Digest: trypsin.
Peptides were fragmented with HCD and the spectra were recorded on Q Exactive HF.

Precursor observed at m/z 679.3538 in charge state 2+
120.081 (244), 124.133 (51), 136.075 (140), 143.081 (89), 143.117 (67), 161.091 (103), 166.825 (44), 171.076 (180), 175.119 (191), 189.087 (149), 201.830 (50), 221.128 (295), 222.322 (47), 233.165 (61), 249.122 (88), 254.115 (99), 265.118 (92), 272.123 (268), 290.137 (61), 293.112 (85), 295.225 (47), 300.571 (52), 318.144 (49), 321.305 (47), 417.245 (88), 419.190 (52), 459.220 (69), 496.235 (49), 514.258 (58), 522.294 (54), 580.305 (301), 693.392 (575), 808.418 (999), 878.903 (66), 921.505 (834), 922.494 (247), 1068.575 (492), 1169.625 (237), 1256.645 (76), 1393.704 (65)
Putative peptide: TSTFLDIYIER
Confidence: 99%
Not ruled out: n/a
Modified residues: none
Mass error: +0.4 ppm
Bond coverage: 9 of 10
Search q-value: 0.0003
Interpreted peaks: y1 175.12, y3 417.25, y4 580.31, y5 693.39, y6 808.42, y7 921.51, y8 1068.58, y9 1169.63, y10 1256.65, b2 189.09, b3 290.14, b2-H2O 171.08, b3-H2O 272.12, b4-H2O 419.19, a2 161.09, int(TF-CO) 221.13, int(TF) 249.12, F immonium 120.08, Y immonium 136.08